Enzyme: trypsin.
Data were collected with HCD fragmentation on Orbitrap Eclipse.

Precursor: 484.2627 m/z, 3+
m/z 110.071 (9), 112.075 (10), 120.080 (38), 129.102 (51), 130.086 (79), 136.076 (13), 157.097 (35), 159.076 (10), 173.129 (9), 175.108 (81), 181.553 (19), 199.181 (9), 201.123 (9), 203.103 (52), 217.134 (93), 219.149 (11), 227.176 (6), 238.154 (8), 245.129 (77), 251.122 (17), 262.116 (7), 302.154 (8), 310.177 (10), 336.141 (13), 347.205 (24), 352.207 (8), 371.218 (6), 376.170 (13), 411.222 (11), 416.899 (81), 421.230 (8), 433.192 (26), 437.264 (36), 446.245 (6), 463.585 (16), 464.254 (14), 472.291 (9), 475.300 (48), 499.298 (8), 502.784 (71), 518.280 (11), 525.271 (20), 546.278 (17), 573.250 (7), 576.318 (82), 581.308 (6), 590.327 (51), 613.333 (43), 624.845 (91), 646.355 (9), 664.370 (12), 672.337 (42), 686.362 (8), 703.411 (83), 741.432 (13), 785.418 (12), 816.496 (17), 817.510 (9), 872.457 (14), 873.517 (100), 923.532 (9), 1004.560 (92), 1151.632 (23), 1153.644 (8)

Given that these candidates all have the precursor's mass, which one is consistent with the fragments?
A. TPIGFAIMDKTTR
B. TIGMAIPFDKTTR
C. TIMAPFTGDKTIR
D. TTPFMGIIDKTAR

D, peptide TTPFMGIIDKTAR. Matched b and y fragment ions: 0 for A, 0 for B, 0 for C and 15 for D.

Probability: 0.99
Labelled peaks: 120.080 [immonium F], 175.108 [a2+], 199.181 [internal II-CO], 203.103 [b2+], 217.134 [internal PF-CO], 227.176 [internal II], 238.154 [y4++], 245.129 [internal PF], 302.154 [internal MGI], 336.141 [internal FMG], 347.205 [y3+], 352.207 [y6++], 376.170 [internal PFM], 416.899 [y11+++], 433.192 [internal PFMG], 437.264 [y8++], 475.300 [y4+], 502.784 [y9++], 546.278 [internal PFMGI], 576.318 [y10++], 590.327 [y5+], 624.845 [y11++], 703.411 [y6+], 816.496 [y7+], 873.517 [y8+], 1004.560 [y9+], 1151.632 [y10+]